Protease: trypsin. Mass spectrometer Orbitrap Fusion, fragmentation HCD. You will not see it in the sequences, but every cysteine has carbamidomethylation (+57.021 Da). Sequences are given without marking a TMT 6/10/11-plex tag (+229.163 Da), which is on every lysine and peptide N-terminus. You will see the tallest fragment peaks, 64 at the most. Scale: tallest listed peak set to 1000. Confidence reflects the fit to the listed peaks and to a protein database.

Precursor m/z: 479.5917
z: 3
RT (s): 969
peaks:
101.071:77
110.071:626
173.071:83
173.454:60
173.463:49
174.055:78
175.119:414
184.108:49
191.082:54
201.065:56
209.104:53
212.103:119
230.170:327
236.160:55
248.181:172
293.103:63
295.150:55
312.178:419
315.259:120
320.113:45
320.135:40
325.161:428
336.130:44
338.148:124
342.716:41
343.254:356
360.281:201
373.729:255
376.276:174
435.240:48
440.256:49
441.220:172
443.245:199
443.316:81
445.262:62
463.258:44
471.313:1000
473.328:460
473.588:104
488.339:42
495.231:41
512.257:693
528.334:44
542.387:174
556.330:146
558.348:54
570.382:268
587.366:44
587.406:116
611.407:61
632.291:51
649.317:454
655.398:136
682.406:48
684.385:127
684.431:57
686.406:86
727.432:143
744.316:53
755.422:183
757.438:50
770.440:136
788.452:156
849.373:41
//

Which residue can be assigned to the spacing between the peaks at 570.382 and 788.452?
The peaks are 218.070 apart, matching tryptophan (W) with dioxidation with residue mass 218.069.

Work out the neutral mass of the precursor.
1435.753 Da = 3 × (m/z − 1.00728).

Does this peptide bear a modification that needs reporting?
Yes (dioxidation on W4).

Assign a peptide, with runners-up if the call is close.
IQVW[+31.9898]HAEHR
Conf.: fairly high, 90%

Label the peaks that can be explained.
101.071 [Imm-Q], 110.071 [Imm-H], 175.119 [y1], 209.104 [int(HA)], 230.170 [tag ion], 295.150 [y2-NH3], 312.178 [y2], 315.259 [a1], 320.135 [int(HAE-H2O)], 325.161 [y5++], 338.148 [int(HAE)], 343.254 [b1], 441.220 [y3], 443.316 [a2], 463.258 [b5++], 471.313 [b2], 473.588 [parent-H2O+++], 495.231 [y4-NH3], 512.257 [y4], 542.387 [a3], 570.382 [b3], 632.291 [y5-NH3], 649.317 [y5], 770.440 [b4-H2O], 788.452 [b4], 849.373 [y6-H2O]

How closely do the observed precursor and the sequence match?
The calculated value is m/z 479.5914, and the resulting error is +0.6 ppm.

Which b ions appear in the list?
b1, b2, b3, b4 and b5.